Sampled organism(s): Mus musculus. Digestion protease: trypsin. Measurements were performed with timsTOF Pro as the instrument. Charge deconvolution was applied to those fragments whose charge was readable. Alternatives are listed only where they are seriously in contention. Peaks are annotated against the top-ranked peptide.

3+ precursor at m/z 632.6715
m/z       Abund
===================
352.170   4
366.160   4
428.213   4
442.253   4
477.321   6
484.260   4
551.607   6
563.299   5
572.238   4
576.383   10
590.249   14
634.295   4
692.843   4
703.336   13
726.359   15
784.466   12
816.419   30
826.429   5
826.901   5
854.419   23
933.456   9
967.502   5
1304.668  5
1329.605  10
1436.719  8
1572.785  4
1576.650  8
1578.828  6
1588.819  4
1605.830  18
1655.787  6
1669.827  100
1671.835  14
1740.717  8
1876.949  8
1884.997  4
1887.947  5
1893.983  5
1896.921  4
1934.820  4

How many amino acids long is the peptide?
A total of 15 residues.

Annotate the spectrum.
563.299 y4 | 726.359 y5 +Y | 854.419 y6 +Q | 967.502 y7 +I | 484.260 y7++ | 1304.668 y10 +HSI | 1572.785 y12 +HM | 1669.827 y13 +P | 816.419 b7 | 1605.830 y13-CH4SO | 826.901 y13-NH3++ | 366.160 internal PHM | 590.249 internal PHMHS | 703.336 internal PHMHSI

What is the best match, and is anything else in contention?
* LIPHMHSIIQYM[Oxidation]LQR: confident, 99%

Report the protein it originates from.
Transportin-2 (Tnpo2, Q99LG2), residues 248 to 262.